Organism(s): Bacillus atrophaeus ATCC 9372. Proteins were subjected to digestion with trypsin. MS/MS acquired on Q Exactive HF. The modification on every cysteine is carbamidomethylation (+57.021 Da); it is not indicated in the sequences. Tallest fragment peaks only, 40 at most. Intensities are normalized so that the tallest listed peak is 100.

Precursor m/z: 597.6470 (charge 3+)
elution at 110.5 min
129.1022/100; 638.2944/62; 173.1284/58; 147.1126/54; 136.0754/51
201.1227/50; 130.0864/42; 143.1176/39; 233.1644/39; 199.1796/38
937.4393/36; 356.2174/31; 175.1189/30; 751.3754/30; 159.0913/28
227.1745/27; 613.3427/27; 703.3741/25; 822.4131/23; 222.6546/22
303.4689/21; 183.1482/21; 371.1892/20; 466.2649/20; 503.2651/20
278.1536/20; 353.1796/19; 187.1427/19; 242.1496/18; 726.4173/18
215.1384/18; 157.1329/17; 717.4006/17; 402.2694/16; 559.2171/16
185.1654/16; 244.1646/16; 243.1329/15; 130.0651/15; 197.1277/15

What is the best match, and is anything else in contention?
{"SLKHFIQDALSSWMK": "firm"}

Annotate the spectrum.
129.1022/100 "y1-H2O"; 638.2944/62 "y5"; 173.1284/58 "a2"; 147.1126/54 "y1"; 136.0754/51 "?"
201.1227/50 "b2"; 130.0864/42 "y1-NH3"; 143.1176/39 "?"; 233.1644/39 "?"; 199.1796/38 "?"
937.4393/36 "y8"; 356.2174/31 "?"; 175.1189/30 "?"; 751.3754/30 "y6"; 159.0913/28 "Imm-W"
227.1745/27 "?"; 613.3427/27 "b5"; 703.3741/25 "?"; 822.4131/23 "y7"; 222.6546/22 "?"
303.4689/21 "?"; 183.1482/21 "?"; 371.1892/20 "?"; 466.2649/20 "?"; 503.2651/20 "?"
278.1536/20 "y2"; 353.1796/19 "?"; 187.1427/19 "?"; 242.1496/18 "?"; 726.4173/18 "?"
215.1384/18 "?"; 157.1329/17 "?"; 717.4006/17 "?"; 402.2694/16 "?"; 559.2171/16 "?"
185.1654/16 "?"; 244.1646/16 "?"; 243.1329/15 "?"; 130.0651/15 "?"; 197.1277/15 "?"